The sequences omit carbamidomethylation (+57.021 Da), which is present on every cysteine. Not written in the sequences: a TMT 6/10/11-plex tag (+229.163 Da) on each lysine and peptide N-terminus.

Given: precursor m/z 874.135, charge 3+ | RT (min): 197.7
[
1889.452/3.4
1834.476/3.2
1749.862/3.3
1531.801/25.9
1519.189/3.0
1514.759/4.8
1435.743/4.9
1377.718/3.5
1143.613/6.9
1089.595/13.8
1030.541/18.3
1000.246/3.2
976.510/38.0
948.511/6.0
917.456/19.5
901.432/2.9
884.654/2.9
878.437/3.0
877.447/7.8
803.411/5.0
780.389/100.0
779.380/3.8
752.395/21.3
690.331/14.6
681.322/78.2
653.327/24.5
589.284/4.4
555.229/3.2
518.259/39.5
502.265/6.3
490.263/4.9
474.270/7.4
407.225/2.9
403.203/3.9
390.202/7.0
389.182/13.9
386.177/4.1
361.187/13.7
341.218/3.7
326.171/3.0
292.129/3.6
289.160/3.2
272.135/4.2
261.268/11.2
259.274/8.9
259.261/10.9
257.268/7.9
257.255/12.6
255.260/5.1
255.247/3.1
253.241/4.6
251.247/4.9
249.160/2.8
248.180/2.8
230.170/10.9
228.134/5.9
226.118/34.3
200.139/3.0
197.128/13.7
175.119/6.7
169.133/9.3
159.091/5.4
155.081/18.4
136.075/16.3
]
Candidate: CQYVPVIPGAYLLNITWNNR (prob. 99%)
Mods: only the fixed ones
Monoisotopic mass: 2619.3835 Da
Matched intensity: 80%
Backbone bonds with an ion: 16 of 19
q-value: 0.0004
Protein's organism: Mytilus galloprovincialis
Residues whose order the peaks leave open: P8-G9, A10-L12
Annotation: y1 175.119, y2 289.160, y3 403.203, y4 589.284, y5 690.331, y6 803.411, y7 917.456, y8 1030.541, y11 1377.718, y13 1531.801, b1 390.202, b2 518.259, b3 681.322, b4 780.389, b5 877.447, b6 976.510, b7 1089.595, y2-NH3 272.135, y3-NH3 386.177, a2 490.263, a3 653.327, a4 752.395, a6 948.511, int(PG) 155.081, int(VP-CO) 169.133, int(VP) 197.128, int(LN-CO) 200.139, int(PGA) 226.118, int(LN) 228.134, int(QY) 292.129, int(LLN) 341.218, int(PGAY) 389.182, int(PGAYL) 502.265, Imm-Y 136.075, Imm-W 159.091, whole tag 230.170

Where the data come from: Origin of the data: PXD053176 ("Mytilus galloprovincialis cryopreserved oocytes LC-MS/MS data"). The specimen is from Mytilus galloprovincialis. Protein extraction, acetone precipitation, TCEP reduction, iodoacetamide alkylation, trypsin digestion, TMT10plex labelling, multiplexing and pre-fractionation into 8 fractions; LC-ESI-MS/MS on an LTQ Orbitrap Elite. Recorded for this sample: material: oocytes; multiplexed conditions: seawater control, DMSO 1.5 M, ethylene glycol 1.5 M, each cryoprotectant with flash freezing or monitored slow freezing; fraction: 8. Digestion was done with trypsin. Measurements were performed with LTQ Orbitrap Elite as the instrument.